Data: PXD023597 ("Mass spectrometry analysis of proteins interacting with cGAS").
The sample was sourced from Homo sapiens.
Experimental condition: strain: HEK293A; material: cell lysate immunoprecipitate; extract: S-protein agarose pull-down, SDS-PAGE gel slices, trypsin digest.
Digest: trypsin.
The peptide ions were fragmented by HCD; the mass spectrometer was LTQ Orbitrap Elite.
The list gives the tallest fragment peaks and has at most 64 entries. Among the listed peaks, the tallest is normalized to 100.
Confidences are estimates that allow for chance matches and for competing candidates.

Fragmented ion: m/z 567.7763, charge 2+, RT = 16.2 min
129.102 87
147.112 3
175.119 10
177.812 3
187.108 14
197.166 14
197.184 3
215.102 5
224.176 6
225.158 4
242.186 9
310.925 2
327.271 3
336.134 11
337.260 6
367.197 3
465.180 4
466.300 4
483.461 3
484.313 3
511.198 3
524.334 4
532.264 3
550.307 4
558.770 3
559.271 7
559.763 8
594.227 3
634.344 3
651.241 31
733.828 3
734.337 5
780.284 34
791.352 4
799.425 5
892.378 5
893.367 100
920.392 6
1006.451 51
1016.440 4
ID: none found